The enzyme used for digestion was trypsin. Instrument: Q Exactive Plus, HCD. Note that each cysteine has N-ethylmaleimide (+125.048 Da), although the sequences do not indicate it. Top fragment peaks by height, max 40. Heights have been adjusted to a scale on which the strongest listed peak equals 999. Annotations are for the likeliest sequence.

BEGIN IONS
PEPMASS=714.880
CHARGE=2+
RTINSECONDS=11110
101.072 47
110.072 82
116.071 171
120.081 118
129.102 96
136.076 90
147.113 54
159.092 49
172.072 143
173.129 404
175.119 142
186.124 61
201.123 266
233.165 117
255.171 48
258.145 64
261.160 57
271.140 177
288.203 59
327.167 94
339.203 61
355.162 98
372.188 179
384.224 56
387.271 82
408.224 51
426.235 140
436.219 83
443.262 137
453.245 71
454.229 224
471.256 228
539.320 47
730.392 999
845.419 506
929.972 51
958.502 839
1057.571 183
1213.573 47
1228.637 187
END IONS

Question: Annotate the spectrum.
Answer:
m/z 175.119: y1
m/z 288.203: y2
m/z 387.271: y3
m/z 730.392: y6
m/z 845.419: y7
m/z 958.502: y8
m/z 1057.571: y9
m/z 1228.637: y11
m/z 201.123: b2
m/z 258.145: b3
m/z 372.188: b4
m/z 471.256: b5
m/z 355.162: b4-NH3
m/z 453.245: b5-H2O
m/z 454.229: b5-NH3
m/z 173.129: a2
m/z 443.262: a5
m/z 172.072: int(GN)
m/z 271.140: int(GNV)
m/z 384.224: int(LGNV)

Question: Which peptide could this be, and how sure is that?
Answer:
#1 SLGNVIDPMDVIR (confidence 99%)

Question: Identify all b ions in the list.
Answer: b2, b3, b4 and b5.

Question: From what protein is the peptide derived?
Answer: Valine--tRNA ligase (ValRS, A0A0B4KF06), residues 664 to 676; the same sequence is also encoded elsewhere (other genes: 1).

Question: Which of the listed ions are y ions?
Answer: y1, y2, y3, y6, y7, y8, y9 and y11.